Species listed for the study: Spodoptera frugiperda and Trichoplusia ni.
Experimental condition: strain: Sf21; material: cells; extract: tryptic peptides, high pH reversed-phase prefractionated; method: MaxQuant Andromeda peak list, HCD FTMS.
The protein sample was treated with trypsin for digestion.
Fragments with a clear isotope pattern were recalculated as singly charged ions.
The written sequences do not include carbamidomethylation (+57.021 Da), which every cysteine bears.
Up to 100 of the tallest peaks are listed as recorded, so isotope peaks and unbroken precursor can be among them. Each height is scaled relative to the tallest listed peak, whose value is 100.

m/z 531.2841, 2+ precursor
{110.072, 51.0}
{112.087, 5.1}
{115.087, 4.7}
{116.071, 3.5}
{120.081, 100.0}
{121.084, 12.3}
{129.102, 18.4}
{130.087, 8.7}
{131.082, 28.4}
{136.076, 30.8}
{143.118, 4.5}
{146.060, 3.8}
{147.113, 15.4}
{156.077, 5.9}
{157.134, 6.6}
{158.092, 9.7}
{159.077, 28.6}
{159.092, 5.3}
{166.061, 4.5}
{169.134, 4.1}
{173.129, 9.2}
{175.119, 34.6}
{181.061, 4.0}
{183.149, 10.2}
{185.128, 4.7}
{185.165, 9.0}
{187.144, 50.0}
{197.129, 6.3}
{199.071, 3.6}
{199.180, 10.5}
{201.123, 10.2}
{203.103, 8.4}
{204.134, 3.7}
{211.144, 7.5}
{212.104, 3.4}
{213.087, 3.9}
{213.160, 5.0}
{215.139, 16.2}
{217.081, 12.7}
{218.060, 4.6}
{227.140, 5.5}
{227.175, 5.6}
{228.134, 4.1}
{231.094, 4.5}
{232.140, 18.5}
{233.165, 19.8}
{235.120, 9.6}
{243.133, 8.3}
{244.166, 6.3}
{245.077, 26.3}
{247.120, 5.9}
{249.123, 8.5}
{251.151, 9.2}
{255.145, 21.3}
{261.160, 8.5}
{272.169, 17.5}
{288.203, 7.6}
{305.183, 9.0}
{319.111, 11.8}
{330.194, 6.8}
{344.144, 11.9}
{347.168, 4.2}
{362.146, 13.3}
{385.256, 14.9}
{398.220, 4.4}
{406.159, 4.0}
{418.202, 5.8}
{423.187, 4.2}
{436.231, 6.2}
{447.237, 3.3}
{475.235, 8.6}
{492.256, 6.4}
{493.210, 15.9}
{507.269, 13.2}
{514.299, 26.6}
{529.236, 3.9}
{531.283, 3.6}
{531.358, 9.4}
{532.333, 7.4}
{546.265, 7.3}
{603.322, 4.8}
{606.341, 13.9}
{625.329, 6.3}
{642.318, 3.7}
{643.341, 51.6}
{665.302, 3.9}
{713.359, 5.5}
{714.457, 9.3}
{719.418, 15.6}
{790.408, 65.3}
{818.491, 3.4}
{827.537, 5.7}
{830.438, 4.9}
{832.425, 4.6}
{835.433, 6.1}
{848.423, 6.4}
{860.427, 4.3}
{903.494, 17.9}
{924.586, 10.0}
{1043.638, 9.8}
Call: SALFEELPR
Estimated probability: 99%
Close rivals: none close
PTMs: none
Chemical formula: C48H76N12O15
Error: -1.6 ppm
Explained intensity: 32%
Cleavages seen: 6 of 8
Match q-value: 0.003
Peptide ends: one end was not made by the enzyme
Order not fixed by the main ion series: S1-A2, L3-F4
Labelled peaks:
m/z 112.087: imm(R-17)
m/z 120.081: imm(F)
m/z 121.084: imm(F) iso1
m/z 131.082: a2
m/z 158.092: y1-17
m/z 159.077: b2
m/z 175.119: y1
m/z 244.166: a3
m/z 255.145: y2-17
m/z 272.169: y2
m/z 385.256: y3
m/z 406.159: int FEE
m/z 514.299: y4
m/z 531.283: p(2+)
m/z 625.329: y5-18
m/z 643.341: y5
m/z 903.494: y7